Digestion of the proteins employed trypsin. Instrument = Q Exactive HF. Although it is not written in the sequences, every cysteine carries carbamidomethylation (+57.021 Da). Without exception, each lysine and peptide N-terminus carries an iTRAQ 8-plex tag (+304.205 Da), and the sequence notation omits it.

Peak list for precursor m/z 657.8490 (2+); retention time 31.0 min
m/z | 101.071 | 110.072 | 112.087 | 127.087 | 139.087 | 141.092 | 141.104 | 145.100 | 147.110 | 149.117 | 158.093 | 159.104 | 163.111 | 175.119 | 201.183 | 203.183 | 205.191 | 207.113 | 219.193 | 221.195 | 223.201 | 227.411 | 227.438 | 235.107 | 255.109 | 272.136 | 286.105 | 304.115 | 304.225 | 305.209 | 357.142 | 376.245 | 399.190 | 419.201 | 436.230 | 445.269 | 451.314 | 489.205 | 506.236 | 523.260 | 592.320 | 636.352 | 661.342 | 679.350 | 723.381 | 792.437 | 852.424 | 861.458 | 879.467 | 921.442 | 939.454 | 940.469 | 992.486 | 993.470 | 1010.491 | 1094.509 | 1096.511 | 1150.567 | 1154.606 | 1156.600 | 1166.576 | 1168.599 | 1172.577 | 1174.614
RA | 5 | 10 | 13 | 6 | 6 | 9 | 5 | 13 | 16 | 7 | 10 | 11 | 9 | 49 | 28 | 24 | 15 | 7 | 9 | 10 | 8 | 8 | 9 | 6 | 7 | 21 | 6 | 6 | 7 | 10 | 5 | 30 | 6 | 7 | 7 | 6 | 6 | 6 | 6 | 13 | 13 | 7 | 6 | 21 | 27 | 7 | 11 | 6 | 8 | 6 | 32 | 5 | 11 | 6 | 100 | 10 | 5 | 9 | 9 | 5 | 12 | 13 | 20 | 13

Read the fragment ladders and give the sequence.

The precursor at m/z 657.8490 with charge 2+ has a neutral mass of 1313.683 Da.

y series, reading in from the C-terminus, initial value water plus a proton (19.018):
y1 175.119: +156.101 = R
y3 436.230: +261.111 = perhaps F + N (order unknown)
y4 523.260: +87.030 = S
y5 636.352: +113.092 = L/I
y6 723.381: +87.029 = S
y7 852.424: +129.043 = E
y8 939.454: +87.030 = S
What is left from the last y ion to MH+: 375.24 = A with the terminal +304.21

For the b series, read from the N-terminus and start from a proton (1.007):
b1 376.245: +375.238 = A with the terminal +304.21
b3 592.320: +216.075 = perhaps D + T, or E + S (order unknown)
b4 679.350: +87.030 = S
b5 792.437: +113.087 = L/I
b6 879.467: +87.030 = S
Mass difference, last b ion to MH+ minus H2O: 417.21 = an unread stretch

These singly charged ions give only part of the sequence: ASESLS{261.111}R. Mass does not tell L from I, so L stands for either.

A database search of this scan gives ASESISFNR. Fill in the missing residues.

261.111 Da is FN, whose residues add up to 261.111.
Calculated mass 1313.688 Da; observed 1313.683 Da.

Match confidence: secure
Ion assignments: 112.087 -> imm(R-NH3) | 158.093 -> y1-NH3 | 175.119 -> y1 | 272.136 -> y2-NH3 | 286.105 -> int SES-H2O | 304.115 -> int SES | 376.245 -> b1 | 419.201 -> y3-NH3 | 436.230 -> y3 | 445.269 -> b2-H2O | 506.236 -> y4-NH3 | 523.260 -> y4 | 592.320 -> b3 | 636.352 -> y5 | 661.342 -> b4-H2O | 679.350 -> b4 | 723.381 -> y6 | 792.437 -> b5 | 852.424 -> y7 | 861.458 -> b6-H2O | 879.467 -> b6 | 921.442 -> y8-H2O | 939.454 -> y8